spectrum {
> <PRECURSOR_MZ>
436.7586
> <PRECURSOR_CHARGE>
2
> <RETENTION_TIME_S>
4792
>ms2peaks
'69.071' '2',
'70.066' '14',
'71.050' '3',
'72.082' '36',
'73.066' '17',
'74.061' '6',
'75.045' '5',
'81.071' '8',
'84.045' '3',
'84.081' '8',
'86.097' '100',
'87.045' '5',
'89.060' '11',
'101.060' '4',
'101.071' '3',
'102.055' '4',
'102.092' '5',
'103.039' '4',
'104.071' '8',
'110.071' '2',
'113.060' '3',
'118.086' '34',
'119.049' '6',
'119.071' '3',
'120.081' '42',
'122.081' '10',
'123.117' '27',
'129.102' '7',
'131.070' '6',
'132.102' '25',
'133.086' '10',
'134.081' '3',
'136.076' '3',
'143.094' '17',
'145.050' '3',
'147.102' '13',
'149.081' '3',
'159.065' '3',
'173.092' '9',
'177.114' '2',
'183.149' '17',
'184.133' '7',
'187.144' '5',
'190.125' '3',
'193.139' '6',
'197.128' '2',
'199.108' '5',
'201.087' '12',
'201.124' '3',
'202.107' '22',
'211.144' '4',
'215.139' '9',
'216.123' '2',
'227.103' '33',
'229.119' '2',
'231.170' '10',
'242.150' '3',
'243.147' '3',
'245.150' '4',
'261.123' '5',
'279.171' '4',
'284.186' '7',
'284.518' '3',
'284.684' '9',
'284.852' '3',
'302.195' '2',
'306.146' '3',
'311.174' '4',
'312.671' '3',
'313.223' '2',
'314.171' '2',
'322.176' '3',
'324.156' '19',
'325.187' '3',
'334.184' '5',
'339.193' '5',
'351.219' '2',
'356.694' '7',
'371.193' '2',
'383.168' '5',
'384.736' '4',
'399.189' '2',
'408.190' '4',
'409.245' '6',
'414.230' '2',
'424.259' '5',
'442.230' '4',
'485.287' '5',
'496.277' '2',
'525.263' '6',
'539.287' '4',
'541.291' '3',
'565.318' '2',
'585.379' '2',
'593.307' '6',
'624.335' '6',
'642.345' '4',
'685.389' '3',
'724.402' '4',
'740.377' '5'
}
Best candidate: AEIGAVTLV (secure, 99%)
Intensity explained: 29%; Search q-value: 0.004; Organism: Homo sapiens
Annotation:
  118.086 y1
  231.170 y2
  201.087 b2
  314.171 b3
  371.193 b4
  442.230 b5
  642.345 b7
  624.335 b7-H2O
  173.092 a2
  242.150 int IGA
  72.082 V immonium
  74.061 T immonium
  84.045 E-H2O immonium
  86.097 L/I immonium
  102.055 E immonium

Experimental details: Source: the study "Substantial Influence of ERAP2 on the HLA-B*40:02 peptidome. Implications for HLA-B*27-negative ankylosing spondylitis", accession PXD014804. Material from Homo sapiens was analysed. Recorded for this sample: strain: HMy2.C1R transfected with HLA-B*40:02; material: B lymphoblastoid cells; extract: HLA class I-bound peptides (W6/32 immunoaffinity, acid elution). The peptides under study were measured in the absence of a protease digestion step. The peptide ions were fragmented by HCD; the mass spectrometer was Q Exactive.